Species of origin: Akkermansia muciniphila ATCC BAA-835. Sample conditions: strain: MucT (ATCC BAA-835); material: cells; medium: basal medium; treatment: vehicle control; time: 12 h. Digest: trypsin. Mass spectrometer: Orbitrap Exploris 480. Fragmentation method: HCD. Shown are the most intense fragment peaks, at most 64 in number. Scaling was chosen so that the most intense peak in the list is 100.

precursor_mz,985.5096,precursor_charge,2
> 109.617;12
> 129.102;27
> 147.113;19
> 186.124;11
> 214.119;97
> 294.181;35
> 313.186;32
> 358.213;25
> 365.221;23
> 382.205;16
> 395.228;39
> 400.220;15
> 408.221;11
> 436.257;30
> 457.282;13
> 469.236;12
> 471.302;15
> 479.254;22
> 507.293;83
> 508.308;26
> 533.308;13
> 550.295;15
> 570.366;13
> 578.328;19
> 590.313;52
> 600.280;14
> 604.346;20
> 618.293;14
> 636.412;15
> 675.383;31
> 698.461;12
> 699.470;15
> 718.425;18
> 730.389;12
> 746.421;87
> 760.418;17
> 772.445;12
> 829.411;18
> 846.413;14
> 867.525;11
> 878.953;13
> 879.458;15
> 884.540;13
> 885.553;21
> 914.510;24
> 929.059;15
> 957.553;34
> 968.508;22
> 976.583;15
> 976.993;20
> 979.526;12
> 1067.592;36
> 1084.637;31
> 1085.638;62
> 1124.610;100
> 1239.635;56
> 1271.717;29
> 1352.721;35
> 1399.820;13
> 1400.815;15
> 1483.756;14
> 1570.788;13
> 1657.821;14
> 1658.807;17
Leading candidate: VNVSSMLDGPGNYKITFK [confident]
Elemental formula: C88H140N22O27S | Share of listed intensity explained: 45% | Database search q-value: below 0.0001 | From protein: Glycosyl hydrolase family 98 putative carbohydrate-binding module domain-containing protein (Amuc_0026, B2UL84) | Protein's organism: Akkermansia muciniphila | Residues whose order the peaks leave open: V1-N2, P10-Y13
Peak assignments: 147.113 is y1, 294.181 is y2, 395.228 is y3, 508.308 is y4, 636.412 is y5, 1067.592 is y9, 1124.610 is y10, 1239.635 is y11, 1352.721 is y12, 1483.756 is y13, 1570.788 is y14, 1657.821 is y15, 829.411 is y15 2+, 878.953 is y16 2+, 214.119 is b2, 313.186 is b3, 400.220 is b4, 618.293 is b6, 846.413 is b8, 129.102 is y1-H2O, 382.205 is b4-H2O, 469.236 is b5-H2O, 600.280 is b6-H2O, 1658.807 is b16-H2O, 186.124 is a2, 976.993 is prec-NH3 2+, 879.458 is y16 2+ iso1
Probable second peptide in the scan: IPFIVKWPGVIKPGTTSK [z=2] - 358.213 is b3, 570.366 is b5, 590.313 is y6, 698.461 is b6, 884.540 is b7, 1084.637 is y11